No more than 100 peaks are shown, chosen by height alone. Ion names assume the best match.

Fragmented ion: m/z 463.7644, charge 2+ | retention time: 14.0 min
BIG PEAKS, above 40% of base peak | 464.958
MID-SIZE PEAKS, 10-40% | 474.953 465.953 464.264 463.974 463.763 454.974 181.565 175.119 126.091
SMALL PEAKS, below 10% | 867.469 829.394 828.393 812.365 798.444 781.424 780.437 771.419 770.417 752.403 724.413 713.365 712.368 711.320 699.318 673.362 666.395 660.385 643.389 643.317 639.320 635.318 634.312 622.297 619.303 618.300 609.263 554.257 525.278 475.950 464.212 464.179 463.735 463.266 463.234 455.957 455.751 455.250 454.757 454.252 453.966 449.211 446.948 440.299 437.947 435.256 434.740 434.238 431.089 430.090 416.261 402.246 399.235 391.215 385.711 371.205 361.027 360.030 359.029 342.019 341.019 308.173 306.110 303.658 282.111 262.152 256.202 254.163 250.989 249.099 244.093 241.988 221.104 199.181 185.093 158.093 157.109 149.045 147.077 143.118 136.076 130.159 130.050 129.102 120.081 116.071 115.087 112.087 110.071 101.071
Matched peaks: 112.087 imm. R-NH3, 157.109 y1-H2O, 158.093 y1-NH3, 175.119 y1, 254.163 b2, 385.711 y7(2+), 402.246 y3, 454.757 parent-H2O(2+), 455.250 parent-NH3(2+), 455.751 parent-NH3(2+) 13C, 463.763 parent(2+), 525.278 b5, 622.297 b6-NH3, 639.320 b6, 673.362 y6, 724.413 a7, 752.403 b7, 770.417 y7, 771.419 y7 13C
Sequence: RPGVDNLR (highly likely)
PTMs: none
Molecular formula: C38H67N15O12
Bonds covered: 5 of 7
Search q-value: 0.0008
Protein match: DNA-directed RNA polymerase III subunit RPC1 (RPO31, P04051)
Protein positions: 129-136
Taxon: Saccharomyces cerevisiae
Neutral mass: 925.514 Da

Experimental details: Source species: Saccharomyces cerevisiae. Recorded for this sample: material: cells; medium: medium lacking leucine and uracil. Proteins were subjected to digestion with trypsin. Acquisition details: instrument Orbitrap Eclipse, fragmentation HCD.